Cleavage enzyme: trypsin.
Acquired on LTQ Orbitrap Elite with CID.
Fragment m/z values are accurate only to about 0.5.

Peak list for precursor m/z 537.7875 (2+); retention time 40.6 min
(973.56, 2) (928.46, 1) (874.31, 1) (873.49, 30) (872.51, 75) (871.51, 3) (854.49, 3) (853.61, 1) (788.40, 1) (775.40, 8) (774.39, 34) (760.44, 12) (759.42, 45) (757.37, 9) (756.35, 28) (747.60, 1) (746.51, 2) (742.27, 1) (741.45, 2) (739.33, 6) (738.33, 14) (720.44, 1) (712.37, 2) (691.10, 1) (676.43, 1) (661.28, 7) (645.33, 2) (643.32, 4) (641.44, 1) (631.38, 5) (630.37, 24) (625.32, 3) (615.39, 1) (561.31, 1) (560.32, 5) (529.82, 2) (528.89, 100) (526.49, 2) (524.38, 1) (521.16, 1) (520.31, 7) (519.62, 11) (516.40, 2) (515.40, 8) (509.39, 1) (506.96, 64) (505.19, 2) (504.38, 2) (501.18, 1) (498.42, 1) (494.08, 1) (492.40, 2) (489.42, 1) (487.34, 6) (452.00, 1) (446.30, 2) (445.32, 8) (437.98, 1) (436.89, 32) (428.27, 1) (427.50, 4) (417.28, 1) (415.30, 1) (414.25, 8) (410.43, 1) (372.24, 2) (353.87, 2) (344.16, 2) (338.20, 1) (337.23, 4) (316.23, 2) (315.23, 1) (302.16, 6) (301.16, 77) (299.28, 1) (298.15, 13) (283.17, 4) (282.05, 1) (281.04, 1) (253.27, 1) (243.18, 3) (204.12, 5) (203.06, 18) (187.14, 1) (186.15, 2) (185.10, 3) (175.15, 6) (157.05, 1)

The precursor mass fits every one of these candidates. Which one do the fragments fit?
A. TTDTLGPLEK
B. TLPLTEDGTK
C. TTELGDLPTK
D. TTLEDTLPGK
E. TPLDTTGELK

TTLEDTLPGK, candidate D. Matches among the b and y ions: 7 for A, 4 for B, 10 for C, 19 for D and 5 for E.

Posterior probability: 0.99
Ion assignments: a2 (175.15), b2-H2O (185.10), b2 (203.06), y2 (204.12), y3-H2O (283.17), b3-H2O (298.15), y3 (301.16), y4 (414.25), y4 iso1 (415.30), y8(2+) (436.89), b4 (445.32), b4 iso1 (446.30), y9(2+) (487.34), y5 (515.40), y5 iso1 (516.40), precursor-H2O(2+) (528.89), b5 (560.32), b5 iso1 (561.31), y6 (630.37), y6 iso1 (631.38), b6-H2O (643.32), b6 (661.28), b7-H2O (756.35), b7-H2O iso1 (757.37), y7 (759.42), y7 iso1 (760.44), b7 (774.39), b7 iso1 (775.40), y8-H2O (854.49), b8 (871.51), y8 (872.51), y8 iso1 (873.49), y9 (973.56)